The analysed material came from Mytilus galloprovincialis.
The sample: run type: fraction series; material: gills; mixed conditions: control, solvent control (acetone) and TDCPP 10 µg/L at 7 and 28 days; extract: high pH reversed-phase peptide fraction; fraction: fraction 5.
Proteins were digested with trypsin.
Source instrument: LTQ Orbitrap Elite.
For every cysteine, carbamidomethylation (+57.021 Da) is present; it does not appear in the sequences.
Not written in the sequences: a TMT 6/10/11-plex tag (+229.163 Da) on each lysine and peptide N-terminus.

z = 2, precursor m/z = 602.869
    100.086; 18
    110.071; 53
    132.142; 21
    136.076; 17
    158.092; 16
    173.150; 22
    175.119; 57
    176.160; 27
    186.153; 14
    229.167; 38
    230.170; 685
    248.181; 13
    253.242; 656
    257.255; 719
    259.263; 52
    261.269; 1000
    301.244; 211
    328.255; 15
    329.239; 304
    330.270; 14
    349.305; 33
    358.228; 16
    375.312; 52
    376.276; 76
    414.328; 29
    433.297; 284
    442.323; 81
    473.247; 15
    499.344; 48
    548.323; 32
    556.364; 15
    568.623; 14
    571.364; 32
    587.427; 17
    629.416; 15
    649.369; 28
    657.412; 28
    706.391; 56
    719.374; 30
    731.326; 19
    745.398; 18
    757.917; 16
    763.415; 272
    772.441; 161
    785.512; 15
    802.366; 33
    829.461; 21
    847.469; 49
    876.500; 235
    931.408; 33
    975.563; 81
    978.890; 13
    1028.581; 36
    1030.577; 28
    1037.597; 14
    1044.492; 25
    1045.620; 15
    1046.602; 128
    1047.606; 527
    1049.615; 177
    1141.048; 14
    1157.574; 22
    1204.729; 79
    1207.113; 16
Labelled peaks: 376.276 = y1 +K | 433.297 = y2 +G | 548.323 = y3 +D | 649.369 = y4 +T | 706.391 = y5 +G | 763.415 = y6 +G | 876.500 = y7 +I | 329.239 = b1 +V | 442.323 = b2 +I | 499.344 = b3 +G | 556.364 = b4 +G | 657.412 = b5 +T | 772.441 = b6 +D | 829.461 = b7 +G | 745.398 = y6-H2O | 301.244 = a1 | 414.328 = a2 | 629.416 = a5 | 1204.729 = p | 230.170 = tag ion
Putative IDs:
- VIGGTDGK: high, 99%
Mods: only the fixed ones | Explained intensity: 39% | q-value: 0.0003 | Protein: Laminin, alpha 3/5 (MGAL_10B077704, A0A8B6G9Q8) | Protein positions: 1312-1319 | Species: Mytilus galloprovincialis | Measured neutral mass: 1203.723 Da